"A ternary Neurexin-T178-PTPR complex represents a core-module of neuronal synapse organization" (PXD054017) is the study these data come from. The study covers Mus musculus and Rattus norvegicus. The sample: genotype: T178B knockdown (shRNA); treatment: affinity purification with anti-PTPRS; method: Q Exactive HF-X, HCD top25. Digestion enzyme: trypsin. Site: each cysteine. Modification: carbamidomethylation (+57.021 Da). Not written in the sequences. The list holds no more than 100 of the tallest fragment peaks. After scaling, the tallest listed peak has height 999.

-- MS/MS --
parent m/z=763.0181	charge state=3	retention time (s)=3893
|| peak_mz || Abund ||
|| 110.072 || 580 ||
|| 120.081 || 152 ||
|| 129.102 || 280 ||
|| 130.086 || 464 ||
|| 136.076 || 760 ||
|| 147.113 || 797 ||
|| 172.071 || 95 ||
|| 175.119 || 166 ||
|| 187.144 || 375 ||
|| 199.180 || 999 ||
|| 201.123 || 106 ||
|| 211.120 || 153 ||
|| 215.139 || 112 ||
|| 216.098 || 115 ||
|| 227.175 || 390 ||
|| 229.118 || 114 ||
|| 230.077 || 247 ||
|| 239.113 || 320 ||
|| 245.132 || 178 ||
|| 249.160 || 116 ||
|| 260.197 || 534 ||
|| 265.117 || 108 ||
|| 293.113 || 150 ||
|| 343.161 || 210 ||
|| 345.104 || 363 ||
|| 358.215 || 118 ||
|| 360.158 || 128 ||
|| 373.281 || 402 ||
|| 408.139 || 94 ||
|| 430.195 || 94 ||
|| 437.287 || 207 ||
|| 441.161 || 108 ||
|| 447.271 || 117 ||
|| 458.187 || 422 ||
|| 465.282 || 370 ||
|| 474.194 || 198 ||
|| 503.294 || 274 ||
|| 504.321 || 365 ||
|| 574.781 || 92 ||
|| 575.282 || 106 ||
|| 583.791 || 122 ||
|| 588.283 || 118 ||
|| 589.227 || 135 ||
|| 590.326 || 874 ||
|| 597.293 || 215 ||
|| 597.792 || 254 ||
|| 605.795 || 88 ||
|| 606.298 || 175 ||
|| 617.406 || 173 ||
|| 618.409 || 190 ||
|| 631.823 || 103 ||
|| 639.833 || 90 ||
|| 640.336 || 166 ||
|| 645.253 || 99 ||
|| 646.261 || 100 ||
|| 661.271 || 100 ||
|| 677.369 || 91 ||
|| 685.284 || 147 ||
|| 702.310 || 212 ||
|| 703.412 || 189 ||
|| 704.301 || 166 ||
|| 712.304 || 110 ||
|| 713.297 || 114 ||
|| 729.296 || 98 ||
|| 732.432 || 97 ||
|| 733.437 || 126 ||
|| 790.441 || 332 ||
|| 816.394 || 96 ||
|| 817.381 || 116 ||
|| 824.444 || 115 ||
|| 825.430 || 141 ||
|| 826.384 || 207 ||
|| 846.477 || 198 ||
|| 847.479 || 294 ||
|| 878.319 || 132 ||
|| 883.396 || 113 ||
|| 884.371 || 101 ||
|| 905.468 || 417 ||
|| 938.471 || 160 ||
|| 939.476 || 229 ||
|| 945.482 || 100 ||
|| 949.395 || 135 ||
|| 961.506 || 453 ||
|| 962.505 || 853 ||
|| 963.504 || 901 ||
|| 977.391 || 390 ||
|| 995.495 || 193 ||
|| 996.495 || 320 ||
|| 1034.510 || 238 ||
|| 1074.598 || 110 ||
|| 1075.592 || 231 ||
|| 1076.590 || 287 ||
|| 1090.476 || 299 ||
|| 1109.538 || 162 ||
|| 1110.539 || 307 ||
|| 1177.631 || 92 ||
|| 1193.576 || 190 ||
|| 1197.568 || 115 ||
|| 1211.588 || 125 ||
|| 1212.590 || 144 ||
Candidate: DNFFHCGVLYEDSLSSQIR [99%]
Elemental formula: C100H147N27O33S | Calculated monoisotopic mass: 2286.0375 Da | Precursor mass error: -2.2 ppm | Measured neutral mass: 2286.032 Da
Peak annotations: y1 (175.119), y4 (503.294), y5 (590.326), y6 (703.412), y7 (790.441), y8 (905.468), y9 (1034.510), y10 (1197.568), b2 (230.077), b5 (661.271), b7 (878.319), b8 (977.391), b9 (1090.476), b15-NH3^2+ (884.371), a8 (949.395), internal YED (408.139), immonium H (110.072), immonium F (120.081), immonium Y (136.076)
Probably co-isolated: IITHPNFNGNTLDNDIMLIK (3+, m/z 761.73): y1 (147.113), b2 (227.175), y2 (260.197), y3 (373.281), b4 (465.282), y4 (504.321), y5 (617.406), y6 (732.432), y7 (846.477), y8 (961.506)